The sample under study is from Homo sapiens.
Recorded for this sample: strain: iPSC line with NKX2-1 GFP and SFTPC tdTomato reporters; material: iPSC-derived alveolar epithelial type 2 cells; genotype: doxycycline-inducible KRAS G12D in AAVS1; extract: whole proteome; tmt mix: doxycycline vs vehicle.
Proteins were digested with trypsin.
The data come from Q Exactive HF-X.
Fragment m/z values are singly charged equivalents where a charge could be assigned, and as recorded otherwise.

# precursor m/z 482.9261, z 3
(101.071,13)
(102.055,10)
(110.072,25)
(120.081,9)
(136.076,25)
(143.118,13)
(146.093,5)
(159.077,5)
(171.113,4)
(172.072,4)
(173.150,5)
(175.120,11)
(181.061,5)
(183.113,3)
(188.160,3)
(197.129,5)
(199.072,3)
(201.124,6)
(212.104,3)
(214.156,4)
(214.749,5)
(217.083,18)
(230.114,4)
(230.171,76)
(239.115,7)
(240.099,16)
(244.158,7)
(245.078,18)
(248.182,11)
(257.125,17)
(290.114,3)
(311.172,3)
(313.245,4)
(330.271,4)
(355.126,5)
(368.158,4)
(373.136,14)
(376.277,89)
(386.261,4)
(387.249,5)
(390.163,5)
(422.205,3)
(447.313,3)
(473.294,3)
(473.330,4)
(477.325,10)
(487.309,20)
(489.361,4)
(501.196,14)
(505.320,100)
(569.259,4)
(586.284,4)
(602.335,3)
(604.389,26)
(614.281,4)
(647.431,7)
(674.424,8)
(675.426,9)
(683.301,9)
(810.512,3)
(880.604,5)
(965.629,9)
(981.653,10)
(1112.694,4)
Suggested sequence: DEQQISAAVEK[TMT6plex], 0.99
Mods: a TMT 6/10/11-plex tag on K11; Chemical formula: C58[13C]4H104N15[15N]O23; Precursor mass error: -0.0 ppm; Share of listed intensity explained: 66%; Bond coverage: 8 of 10; Taxon: Homo sapiens; Neutral mass: 1445.756 Da; Order not shown by the fragments: D1-E2, S6-A7
Fragment ions: 101.071 Q immonium, 102.055 E immonium, 143.118 internal AV-CO, 159.077 internal SA, 171.113 internal AV, 183.113 internal IS-H2O, 201.124 internal IS, 212.104 internal SAA-H2O, 217.083 a2, 230.114 internal SAA, 230.171 intact tag, 244.158 y2-H2O 2+, 245.078 b2, 257.125 internal QQ, 355.126 b3-H2O, 373.136 b3, 376.277 y1, 487.309 y2-H2O, 501.196 b4, 505.320 y2, 586.284 a5, 604.389 y3, 614.281 b5, 675.426 y4, 683.301 b6-H2O